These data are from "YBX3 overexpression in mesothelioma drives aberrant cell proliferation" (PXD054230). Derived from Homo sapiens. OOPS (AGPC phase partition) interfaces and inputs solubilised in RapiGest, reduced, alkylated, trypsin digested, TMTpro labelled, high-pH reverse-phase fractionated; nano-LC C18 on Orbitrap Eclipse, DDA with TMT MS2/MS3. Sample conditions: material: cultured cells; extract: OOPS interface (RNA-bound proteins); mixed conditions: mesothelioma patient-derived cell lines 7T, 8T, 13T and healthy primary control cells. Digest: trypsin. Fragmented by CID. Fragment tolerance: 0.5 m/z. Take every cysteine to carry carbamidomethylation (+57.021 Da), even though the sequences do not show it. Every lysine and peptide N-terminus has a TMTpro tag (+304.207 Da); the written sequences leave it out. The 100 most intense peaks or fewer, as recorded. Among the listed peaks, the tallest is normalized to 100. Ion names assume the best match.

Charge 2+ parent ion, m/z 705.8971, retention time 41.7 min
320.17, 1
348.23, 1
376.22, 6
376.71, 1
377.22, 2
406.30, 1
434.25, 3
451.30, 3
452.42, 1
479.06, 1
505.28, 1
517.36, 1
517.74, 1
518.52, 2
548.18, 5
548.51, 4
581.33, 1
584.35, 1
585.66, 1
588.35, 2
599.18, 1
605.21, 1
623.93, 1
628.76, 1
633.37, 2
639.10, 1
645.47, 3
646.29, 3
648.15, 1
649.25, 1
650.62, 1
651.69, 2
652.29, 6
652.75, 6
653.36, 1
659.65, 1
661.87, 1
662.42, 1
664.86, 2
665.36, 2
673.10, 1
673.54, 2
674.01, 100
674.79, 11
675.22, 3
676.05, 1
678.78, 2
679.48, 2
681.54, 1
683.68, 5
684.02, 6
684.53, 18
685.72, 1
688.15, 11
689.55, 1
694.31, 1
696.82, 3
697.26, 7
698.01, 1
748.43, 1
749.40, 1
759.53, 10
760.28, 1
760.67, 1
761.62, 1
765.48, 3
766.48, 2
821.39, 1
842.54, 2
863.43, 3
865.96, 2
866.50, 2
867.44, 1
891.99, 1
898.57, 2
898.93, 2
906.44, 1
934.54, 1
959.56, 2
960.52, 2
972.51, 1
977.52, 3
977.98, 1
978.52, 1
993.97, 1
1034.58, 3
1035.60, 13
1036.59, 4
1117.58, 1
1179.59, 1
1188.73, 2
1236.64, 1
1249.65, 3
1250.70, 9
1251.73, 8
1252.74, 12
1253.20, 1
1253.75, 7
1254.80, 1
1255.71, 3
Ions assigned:
451.30 → y1
548.18 → y2
759.53 → y4
977.52 → y6
652.29 → b3
863.43 → b5
645.47 → y3-NH3
696.82 → prec-H2O(2+)
Suggested sequence: EAM(ox)PNPK
How sure: 90%
Modifications: oxidation on M3
Monoisotopic mass: 1409.7834 Da
Mass error: -2.6 ppm
Intensity explained: 9%
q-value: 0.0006
From protein: Kinesin-like protein KIF23 (KIF23, Q02241)
Protein positions: 177-183
Precursor neutral mass: 1409.780 Da
Residues whose order the peaks leave open: A2-M3, P4-N5